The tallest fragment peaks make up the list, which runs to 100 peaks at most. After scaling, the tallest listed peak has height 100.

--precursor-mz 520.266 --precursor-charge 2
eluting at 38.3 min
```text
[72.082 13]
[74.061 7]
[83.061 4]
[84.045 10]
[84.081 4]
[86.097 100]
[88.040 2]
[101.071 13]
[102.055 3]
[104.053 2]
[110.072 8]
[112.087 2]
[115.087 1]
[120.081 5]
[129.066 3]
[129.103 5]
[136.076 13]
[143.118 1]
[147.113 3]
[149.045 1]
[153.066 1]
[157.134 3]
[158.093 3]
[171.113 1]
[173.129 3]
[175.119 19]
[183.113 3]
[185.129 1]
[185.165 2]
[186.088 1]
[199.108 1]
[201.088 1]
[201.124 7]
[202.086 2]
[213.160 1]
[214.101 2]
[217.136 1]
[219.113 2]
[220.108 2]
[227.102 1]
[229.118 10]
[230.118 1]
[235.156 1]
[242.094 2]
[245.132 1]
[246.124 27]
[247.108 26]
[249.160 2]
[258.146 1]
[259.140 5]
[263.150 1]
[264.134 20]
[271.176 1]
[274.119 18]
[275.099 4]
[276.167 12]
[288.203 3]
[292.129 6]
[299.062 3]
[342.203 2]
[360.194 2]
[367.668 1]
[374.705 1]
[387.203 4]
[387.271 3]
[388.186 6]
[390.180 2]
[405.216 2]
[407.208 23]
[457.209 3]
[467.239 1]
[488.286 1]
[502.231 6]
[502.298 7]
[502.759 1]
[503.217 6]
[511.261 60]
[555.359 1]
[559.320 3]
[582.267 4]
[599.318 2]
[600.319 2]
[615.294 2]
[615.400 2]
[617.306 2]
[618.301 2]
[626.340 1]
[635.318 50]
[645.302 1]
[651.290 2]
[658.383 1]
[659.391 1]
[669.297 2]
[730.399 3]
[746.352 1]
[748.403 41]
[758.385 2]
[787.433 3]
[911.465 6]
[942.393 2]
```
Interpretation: QYLDLMTR, confident, 99%
PTMs: none
Matched intensity: 71%
From protein: Thymidylate synthase (thyA, Q7N8U4)
Peak labels: 74.061 (imm. T), 84.045 (imm. Q-NH3), 86.097 (imm. L/I), 88.040 (imm. D), 101.071 (a1+), 104.053 (imm. M), 112.087 (imm. R-NH3), 136.076 (imm. Y), 158.093 (y1-NH3+), 175.119 (y1+), 201.124 (int. LD-CO), 217.136 (int. LM-CO), 229.118 (int. LD), 230.118 (int. LD isotope), 245.132 (int. LM), 259.140 (y2-NH3+), 264.134 (a2+), 274.119 (b2-H2O+), 275.099 (b2-NH3+), 276.167 (y2+), 292.129 (b2+), 342.203 (int. LDL), 374.705 (y6++), 387.203 (b3-H2O+), 388.186 (b3-NH3+), 390.180 (y3-NH3+), 405.216 (b3+), 407.208 (y3+), 502.231 (b4-H2O+), 503.217 (b4-NH3+), 511.261 (parent-H2O++), 617.306 (y5-H2O+), 618.301 (y5-H2O+ isotope), 635.318 (y5+), 730.399 (y6-H2O+), 746.352 (b6-H2O+), 748.403 (y6+), 911.465 (y7+)

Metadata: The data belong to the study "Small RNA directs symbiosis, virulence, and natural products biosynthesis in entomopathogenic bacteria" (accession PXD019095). This one is from Photorhabdus laumondii. Protease for the digest: trypsin. MS/MS acquired on Q Exactive.